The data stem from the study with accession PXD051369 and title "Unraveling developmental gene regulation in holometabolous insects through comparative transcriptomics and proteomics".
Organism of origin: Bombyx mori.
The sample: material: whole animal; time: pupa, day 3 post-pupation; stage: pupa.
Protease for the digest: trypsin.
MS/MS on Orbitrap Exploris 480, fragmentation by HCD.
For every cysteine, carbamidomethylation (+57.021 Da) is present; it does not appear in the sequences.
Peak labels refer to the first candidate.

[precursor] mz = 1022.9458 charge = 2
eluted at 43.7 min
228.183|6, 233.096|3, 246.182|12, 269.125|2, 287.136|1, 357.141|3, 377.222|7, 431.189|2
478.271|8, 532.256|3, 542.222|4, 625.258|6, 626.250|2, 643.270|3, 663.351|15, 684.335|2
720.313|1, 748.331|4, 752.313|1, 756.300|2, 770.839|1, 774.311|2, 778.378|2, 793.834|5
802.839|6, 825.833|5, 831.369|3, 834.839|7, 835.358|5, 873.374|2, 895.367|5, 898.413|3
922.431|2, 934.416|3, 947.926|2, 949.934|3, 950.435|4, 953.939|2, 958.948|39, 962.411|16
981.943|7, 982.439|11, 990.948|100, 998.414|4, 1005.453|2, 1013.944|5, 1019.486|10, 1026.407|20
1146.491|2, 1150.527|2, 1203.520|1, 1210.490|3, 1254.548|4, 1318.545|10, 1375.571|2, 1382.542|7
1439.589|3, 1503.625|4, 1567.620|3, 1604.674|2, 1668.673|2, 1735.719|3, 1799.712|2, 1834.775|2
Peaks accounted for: 246.182 [y2]; 377.222 [y3]; 478.271 [y4]; 663.351 [y6]; 778.378 [y7]; 922.431 [y9]; 1019.486 [y10]; 1150.527 [y11]; 532.256 [b4]; 748.331 [b6]; 895.367 [b7]; 1026.407 [b8]; 1210.490 [b10]; 1382.542 [b12]; 1567.620 [b14]; 1668.673 [b15]; 834.839 [b15^2+]; 1799.712 [b16]; 684.335 [b6-CH4SO]; 831.369 [b7-CH4SO]; 962.411 [b8-CH4SO]; 1146.491 [b10-CH4SO]; 1203.520 [b11-CH4SO]; 625.258 [b11-H2O^2+]; 1318.545 [b12-CH4SO]; 1375.571 [b13-CH4SO]; 1503.625 [b14-CH4SO]; 1604.674 [b15-CH4SO]; 825.833 [b15-H2O^2+]; 1735.719 [b16-CH4SO]; 1834.775 [b17-CH4SO]; 228.183 [a2]; 998.414 [a8]; 990.948 [prec-CH4SO^2+]; 1013.944 [prec-H2O^2+]; 269.125 [int(GQT-H2O)]; 287.136 [int(GQT)]; 357.141 [int(PSGD)]; 542.222 [int(PSGDGQ)]
Plausible peptides: {"RVM(+15.99)ESEM(+15.99)MPSGDGQTMVK": 0.99}
PTMs: oxidation on M3 and oxidation on M7
Molecular formula: C80H137N23O31S4
Calculated mass: 2043.8734 Da
Mass error: +1.8 ppm
Share of listed intensity explained: 71%
Bonds covered: 11 of 17
Measured neutral mass: 2043.877 Da
Stretches of unproven order: R1-E4, S5-E6, G13-Q14, V17-K18